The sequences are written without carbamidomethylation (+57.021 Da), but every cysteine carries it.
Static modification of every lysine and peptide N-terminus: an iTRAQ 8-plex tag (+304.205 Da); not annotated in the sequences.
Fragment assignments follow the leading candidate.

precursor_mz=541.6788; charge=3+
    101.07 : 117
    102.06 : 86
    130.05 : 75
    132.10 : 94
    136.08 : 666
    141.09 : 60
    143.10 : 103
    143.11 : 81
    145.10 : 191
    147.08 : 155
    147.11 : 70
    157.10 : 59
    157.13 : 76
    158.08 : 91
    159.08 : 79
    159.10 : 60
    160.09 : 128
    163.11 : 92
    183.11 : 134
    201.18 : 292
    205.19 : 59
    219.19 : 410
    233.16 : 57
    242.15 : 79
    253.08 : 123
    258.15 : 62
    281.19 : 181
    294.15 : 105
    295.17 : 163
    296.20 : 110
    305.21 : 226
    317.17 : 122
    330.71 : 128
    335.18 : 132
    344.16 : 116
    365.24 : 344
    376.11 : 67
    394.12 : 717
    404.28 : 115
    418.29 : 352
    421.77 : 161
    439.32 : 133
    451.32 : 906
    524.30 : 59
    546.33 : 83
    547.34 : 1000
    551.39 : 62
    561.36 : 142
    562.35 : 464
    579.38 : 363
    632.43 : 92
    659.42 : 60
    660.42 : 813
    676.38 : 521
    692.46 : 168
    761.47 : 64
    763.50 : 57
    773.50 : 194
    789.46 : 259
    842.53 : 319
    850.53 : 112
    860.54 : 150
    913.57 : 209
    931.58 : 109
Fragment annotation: y1 at 451.32; y2 at 579.38; y3 at 692.46; y4 at 763.50; y5 at 850.53; b1 at 418.29; b2 at 547.34; b3 at 660.42; b4 at 773.50; b5 at 860.54; b6 at 931.58; y2-18 at 561.36; y2-17 at 562.35; b5-18 at 842.53; b6-18 at 913.57; a3 at 632.43; int SA at 159.08; int LQ at 242.15; immonium Q at 101.07; immonium E at 102.06; intact tag at 305.21
Assignment: LEILSALQK
Confidence in the match: 99%
Lower-ranked matches: none found
PTMs: only the fixed ones
Formula: C60[13C]14H131N17[15N]2O20
Protein's organism: Penaeus vannamei
Order not fixed by the main ion series: none

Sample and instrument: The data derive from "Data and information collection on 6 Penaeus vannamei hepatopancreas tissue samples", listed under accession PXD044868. Species of origin: Penaeus vannamei. Conditions of this sample: material: hepatopancreas; treatment: white spot syndrome virus infection; time: 12 h post infection. The peptides come from proteins digested with trypsin. The instrument in this experiment was Q Exactive HF.